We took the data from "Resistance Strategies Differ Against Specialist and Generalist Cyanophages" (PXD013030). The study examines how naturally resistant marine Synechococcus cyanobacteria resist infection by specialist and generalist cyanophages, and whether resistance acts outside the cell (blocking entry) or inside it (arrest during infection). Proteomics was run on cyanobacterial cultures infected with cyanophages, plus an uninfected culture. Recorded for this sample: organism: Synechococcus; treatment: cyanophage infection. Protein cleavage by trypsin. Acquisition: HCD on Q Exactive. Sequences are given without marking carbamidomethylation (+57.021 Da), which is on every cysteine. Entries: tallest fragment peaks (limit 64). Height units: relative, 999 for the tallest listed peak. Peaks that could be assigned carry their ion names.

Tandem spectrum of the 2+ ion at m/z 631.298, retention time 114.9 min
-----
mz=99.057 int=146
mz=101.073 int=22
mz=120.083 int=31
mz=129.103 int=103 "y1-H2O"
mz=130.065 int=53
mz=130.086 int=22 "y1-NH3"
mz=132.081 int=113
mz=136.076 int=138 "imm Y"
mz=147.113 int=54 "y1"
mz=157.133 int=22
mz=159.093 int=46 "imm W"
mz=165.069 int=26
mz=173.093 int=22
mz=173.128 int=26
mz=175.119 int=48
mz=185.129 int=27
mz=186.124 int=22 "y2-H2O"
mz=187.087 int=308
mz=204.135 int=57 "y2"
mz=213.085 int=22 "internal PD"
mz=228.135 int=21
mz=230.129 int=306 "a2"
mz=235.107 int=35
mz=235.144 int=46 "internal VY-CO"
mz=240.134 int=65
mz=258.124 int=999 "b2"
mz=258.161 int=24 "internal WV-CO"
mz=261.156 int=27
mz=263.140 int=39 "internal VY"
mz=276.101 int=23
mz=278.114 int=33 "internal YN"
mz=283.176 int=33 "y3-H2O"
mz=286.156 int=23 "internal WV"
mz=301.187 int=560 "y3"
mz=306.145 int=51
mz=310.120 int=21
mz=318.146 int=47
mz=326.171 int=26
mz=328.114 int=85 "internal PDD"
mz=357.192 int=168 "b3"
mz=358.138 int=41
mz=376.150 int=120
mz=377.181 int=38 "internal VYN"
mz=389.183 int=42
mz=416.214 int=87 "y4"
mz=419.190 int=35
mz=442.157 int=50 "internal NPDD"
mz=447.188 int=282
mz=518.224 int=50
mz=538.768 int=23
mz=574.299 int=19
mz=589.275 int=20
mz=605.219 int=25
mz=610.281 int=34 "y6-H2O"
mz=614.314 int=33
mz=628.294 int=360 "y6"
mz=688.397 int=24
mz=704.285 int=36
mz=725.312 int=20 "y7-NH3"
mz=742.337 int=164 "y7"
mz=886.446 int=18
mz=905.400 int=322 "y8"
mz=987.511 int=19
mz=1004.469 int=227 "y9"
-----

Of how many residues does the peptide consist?
Its length is 11 residues.

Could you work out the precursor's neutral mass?
Taking the proton mass 1.00728 off the m/z and then multiplying by 2 gives 1260.581 Da.

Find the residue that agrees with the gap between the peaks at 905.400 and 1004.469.
It works out to 99.069, which fits valine (V) (residue mass 99.068).

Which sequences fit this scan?
AWVYNPDDPGK, probability 99%

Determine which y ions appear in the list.
y1, y2, y3, y4, y6, y7, y8 and y9.

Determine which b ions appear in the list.
b2 and b3.